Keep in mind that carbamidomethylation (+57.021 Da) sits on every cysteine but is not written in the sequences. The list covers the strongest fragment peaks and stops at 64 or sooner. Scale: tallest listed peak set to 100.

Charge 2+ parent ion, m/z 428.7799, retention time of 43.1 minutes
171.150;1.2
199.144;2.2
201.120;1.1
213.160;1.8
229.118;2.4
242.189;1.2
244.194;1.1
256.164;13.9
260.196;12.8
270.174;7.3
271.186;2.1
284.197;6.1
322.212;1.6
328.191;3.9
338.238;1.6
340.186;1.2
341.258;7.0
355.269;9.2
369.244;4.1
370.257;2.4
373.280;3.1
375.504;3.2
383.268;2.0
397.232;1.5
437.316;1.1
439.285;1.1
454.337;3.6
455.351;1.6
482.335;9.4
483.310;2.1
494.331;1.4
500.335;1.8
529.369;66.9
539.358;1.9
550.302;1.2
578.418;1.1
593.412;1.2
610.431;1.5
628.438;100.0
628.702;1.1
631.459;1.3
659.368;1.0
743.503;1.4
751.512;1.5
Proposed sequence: DLVVGLLK
Assignment confidence: fairly confident, 95%
PTMs: none
Formula: C40H73N9O11
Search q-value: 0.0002
Order taken from the database: D1-L2, V4-G5, L7-K8
Peaks accounted for: 171.150 internal VV-CO | 199.144 internal VV | 201.120 a2 | 213.160 internal LV | 229.118 b2 | 256.164 internal VVG | 260.196 y2 | 284.197 internal GLL | 355.269 y3-H2O | 373.280 y3 | 529.369 y5 | 628.438 y6

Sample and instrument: Sample: Flavobacterium johnsoniae. Digested with trypsin. Instrument: timsTOF Pro.